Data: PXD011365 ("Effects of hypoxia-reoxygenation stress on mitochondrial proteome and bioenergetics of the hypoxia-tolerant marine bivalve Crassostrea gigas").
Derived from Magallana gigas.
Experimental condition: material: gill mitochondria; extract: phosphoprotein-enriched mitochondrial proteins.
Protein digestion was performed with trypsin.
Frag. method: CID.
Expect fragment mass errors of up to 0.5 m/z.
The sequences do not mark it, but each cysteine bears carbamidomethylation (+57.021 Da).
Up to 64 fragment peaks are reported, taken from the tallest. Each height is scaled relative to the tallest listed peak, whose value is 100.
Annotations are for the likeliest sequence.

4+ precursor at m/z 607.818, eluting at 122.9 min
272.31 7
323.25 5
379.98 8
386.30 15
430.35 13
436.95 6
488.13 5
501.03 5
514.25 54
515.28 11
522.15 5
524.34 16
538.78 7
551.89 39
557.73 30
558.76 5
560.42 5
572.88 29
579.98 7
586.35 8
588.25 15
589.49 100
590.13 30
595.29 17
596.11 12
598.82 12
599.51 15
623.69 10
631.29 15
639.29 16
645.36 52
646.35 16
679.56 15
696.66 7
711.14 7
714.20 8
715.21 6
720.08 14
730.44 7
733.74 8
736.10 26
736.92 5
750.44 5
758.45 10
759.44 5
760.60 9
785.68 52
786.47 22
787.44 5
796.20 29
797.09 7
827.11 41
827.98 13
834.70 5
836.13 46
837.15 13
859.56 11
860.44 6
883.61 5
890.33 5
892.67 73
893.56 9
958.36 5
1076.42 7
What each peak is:
272.31 → y2 +PR
386.30 → y3 +N
514.25 → y4 +Q
645.36 → y5 +M
323.25 → y5^2
758.45 → y6 +I
379.98 → y6^2
859.56 → y7 +T
430.35 → y7^2
436.95 → b8^2
679.56 → b12^2
736.10 → b13^2 +I
785.68 → b14^2 +V
524.34 → b14^3
836.13 → b15^2 +T
892.67 → b16^2 +I
639.29 → b17^3 +M
720.08 → b19^3 +QN
827.11 → b15-H2O^2
586.35 → a6
557.73 → b10^2 or b15^3
515.28 → y4+i
646.35 → y5+i
759.44 → y6+i
860.44 → y7+i
Peptide call: RAGELSEEEIDKIVTIMQNPR, very high, 99%
Mods: none
Matched intensity: 52%
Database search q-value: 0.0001